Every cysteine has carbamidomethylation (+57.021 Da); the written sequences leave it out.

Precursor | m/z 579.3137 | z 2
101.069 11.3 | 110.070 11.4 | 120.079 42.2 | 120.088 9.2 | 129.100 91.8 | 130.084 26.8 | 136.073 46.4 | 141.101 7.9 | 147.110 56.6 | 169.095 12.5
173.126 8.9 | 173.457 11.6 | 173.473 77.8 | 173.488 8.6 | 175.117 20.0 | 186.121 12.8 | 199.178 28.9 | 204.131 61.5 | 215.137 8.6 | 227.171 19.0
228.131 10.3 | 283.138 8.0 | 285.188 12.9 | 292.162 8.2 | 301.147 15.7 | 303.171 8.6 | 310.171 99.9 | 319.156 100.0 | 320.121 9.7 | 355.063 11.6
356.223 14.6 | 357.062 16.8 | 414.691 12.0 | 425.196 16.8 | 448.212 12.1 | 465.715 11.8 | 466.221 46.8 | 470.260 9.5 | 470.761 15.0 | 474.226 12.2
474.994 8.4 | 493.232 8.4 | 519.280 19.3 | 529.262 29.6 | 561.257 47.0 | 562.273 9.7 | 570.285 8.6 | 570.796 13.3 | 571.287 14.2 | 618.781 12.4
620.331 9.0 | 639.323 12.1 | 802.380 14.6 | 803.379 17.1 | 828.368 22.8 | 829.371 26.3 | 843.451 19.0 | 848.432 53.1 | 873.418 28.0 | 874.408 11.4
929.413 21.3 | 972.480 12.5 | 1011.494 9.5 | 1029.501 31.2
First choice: KGVAYTIDYK
Estimated confidence: 0.99
Competing matches: none found
Calculated mass: 1156.6128 Da | Error: +0.0 ppm | Share of listed intensity explained: 41% | Bond coverage: 9 of 9 | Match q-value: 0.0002 | From protein: Alpha-kinase 1 (ROHU_018253, A0A498NF89) | Location: 1029-1038 | Precursor neutral mass: 1156.613 Da | Residues whose order the peaks leave open: none
Interpreted peaks:
  147.110 y1
  310.171 y2
  425.196 y3
  639.323 y5
  802.380 y6
  873.418 y7
  972.480 y8
  1029.501 y9
  186.121 b2
  285.188 b3
  356.223 b4
  519.280 b5
  620.331 b6
  848.432 b8
  1011.494 b9
  129.100 y1-H2O
  130.084 y1-NH3
  292.162 y2-H2O
  169.095 b2-NH3
  570.796 prec-NH3²⁺
  228.131 GVA internal
  136.073 Imm-Y

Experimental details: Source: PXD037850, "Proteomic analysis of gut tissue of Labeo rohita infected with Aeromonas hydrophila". Source organism: Labeo rohita. Experimental condition: material: intestine tissue; treatment: vehicle (PBS injection); time: 48 hours post infection. Digestion enzyme: trypsin. Recorded with HCD fragmentation (instrument: Orbitrap Fusion).